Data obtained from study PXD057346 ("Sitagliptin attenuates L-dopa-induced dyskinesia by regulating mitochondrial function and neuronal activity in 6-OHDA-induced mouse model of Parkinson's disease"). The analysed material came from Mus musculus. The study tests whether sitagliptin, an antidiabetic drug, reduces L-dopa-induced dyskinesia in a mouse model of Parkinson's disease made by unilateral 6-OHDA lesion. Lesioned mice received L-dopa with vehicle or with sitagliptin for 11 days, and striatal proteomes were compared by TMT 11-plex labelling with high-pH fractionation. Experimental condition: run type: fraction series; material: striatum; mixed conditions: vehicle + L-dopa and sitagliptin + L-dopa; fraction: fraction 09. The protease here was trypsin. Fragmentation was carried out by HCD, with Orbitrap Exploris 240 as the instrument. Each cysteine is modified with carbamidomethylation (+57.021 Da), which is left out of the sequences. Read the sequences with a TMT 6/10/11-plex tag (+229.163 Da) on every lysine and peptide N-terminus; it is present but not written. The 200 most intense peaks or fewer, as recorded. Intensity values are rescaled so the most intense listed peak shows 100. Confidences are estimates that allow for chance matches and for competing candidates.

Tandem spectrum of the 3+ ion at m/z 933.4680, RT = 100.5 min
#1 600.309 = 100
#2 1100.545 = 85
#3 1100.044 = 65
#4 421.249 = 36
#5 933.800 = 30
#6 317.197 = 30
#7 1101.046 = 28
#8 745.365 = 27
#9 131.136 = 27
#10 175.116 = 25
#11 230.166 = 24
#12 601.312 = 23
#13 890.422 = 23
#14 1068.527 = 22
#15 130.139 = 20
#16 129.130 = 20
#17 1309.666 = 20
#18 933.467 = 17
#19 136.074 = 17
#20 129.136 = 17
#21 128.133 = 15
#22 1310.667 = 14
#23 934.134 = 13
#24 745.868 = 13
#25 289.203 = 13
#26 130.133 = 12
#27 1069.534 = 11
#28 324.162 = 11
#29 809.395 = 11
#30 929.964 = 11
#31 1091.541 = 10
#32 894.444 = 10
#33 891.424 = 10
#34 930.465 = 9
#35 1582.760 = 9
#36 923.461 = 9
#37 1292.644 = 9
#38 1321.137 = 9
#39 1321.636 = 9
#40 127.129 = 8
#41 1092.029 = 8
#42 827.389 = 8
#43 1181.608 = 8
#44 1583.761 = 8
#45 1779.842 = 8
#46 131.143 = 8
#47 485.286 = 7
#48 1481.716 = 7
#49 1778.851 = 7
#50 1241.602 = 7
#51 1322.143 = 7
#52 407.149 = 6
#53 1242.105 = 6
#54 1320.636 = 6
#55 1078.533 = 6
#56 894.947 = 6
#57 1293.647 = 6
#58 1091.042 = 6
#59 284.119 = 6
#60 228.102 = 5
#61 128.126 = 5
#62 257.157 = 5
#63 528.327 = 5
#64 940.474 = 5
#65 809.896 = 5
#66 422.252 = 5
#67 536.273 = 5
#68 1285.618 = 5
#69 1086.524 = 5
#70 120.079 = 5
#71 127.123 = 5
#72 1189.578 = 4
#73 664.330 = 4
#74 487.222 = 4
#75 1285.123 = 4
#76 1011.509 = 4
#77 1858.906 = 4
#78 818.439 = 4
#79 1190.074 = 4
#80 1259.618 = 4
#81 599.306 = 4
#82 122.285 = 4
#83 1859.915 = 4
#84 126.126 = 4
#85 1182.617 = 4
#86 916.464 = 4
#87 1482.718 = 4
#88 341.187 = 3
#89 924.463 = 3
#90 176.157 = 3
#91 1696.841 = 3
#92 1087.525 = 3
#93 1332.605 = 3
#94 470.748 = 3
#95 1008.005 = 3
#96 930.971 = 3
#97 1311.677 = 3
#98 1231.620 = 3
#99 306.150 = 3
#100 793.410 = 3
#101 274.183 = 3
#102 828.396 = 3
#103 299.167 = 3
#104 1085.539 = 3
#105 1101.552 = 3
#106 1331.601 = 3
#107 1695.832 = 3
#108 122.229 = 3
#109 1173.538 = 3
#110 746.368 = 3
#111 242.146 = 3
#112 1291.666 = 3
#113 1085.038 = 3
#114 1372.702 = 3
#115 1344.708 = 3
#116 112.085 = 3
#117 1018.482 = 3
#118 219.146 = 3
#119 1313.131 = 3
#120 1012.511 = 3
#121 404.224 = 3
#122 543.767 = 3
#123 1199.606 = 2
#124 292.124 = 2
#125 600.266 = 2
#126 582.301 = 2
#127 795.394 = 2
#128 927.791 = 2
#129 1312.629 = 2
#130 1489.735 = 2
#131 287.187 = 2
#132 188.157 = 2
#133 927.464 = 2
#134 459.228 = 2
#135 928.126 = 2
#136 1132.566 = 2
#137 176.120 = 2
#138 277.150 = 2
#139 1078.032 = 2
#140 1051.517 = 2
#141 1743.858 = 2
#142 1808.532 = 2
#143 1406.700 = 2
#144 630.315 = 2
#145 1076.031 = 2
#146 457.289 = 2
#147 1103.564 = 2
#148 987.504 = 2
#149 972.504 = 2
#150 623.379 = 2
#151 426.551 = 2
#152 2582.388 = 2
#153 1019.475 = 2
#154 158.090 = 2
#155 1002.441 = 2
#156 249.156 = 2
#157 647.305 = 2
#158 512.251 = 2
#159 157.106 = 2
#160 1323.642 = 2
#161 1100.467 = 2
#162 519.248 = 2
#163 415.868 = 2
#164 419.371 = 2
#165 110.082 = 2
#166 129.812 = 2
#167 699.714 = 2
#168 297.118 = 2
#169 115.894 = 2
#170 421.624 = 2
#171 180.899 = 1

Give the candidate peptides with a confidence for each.
SPADPSRYITGDQLGALYQDFVR
Assignment confidence: 99%

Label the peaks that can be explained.
600.309 (b4) | 1100.545 (y19++ iso1) | 1100.044 (y19++) | 421.249 (y3) | 933.800 (precursor+++ iso1) | 317.197 (b1) | 1101.046 (y19++ iso2) | 745.365 (b12++) | 131.136 (reporter) | 175.116 (y1) | 230.166 (cleaved tag) | 601.312 (b4 iso1) | 1068.527 (y9) | 130.139 (reporter) | 129.130 (reporter) | 1309.666 (y11) | 933.467 (precursor+++) | 136.074 (immonium Y) | 129.136 (reporter) | 128.133 (reporter) | 1310.667 (y11 iso1) | 934.134 (precursor+++ iso2) | 745.868 (b12++ iso1) | 289.203 (a1) | 130.133 (reporter) | 1069.534 (y9 iso1) | 809.395 (b13++) | 929.964 (b16++) | 1091.541 (y19-NH3++) | 894.444 (b15++) | 930.465 (b16++ iso1) | 1582.760 (y14) | 923.461 (b7-NH3) | 1292.644 (y11-NH3) | 127.129 (reporter) | 827.389 (y6) | 1181.608 (y10) | 1583.761 (y14 iso1) | 131.143 (reporter) | 485.286 (b3) | 1481.716 (y13) | 1241.602 (y22++) | 407.149 (int(YQD)) | 1242.105 (y22++ iso1) | 894.947 (b15++ iso1) | 1293.647 (y11-NH3 iso1) | 1091.042 (y19-H2O++) | 284.119 (int(PAD)) | 128.126 (reporter) | 257.157 (y2-NH3) | 940.474 (y7) | 809.896 (b13++ iso1) | 422.252 (y3 iso1) | 536.273 (y4) | 1086.524 (b8-NH3) | 120.079 (immonium F) | 127.123 (reporter) | 1189.578 (b20++) | 664.330 (y5) | 1011.509 (y8) | 1858.906 (y16) | 1190.074 (b20++ iso1) | 1859.915 (y16 iso1) | 126.126 (reporter) | 1182.617 (y10 iso1) | 1482.718 (y13 iso1) | 341.187 (int(PSR)) | 924.463 (b7-NH3 iso1) | 1696.841 (y15 iso1) | 1087.525 (b8-NH3 iso1) | 470.748 (b7++) | 1008.005 (y17++) | 930.971 (b16++ iso2) | 1311.677 (y11 iso2) | 274.183 (y2) | 828.396 (y6 iso1) | 299.167 (int(QLG)) | 1101.552 (y19++ iso3) | 1695.832 (y15) | 746.368 (b12++ iso2) | 242.146 (int(QL)) | 1291.666 (y11-H2O) | 112.085 (immonium R-NH3) | 1012.511 (y8 iso1) | 404.224 (y3-NH3) | 543.767 (b8-NH3++) | 1199.606 (b9-NH3) | 292.124 (int(YQ)) | 582.301 (b4-H2O) | 927.791 (precursor-H2O+++ iso1) | 1489.735 (b12) | 927.464 (precursor-H2O+++) | 928.126 (precursor-H2O+++ iso2) | 176.120 (y1 iso1) | 277.150 (int(YI)) | 1051.517 (y18++) | 457.289 (a3) | 158.090 (y1-NH3) | 249.156 (int(YI-CO)) | 647.305 (y5-NH3) | 157.106 (y1-H2O) | 519.248 (y4-NH3)

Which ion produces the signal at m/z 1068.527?
The peak at m/z 1068.527 is the ion y9, which here means the last 9 residues (GALYQDFVR), charge 1+.

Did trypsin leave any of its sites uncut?
The count is 1, after R7.

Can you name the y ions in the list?
y1, y2, y3, y4, y5, y6, y7, y8, y9, y10, y11, y13, y14, y15, y16, y17, y18, y19 and y22.

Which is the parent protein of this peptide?
Gamma-enolase (Eno2, P17183), residues 263 to 285.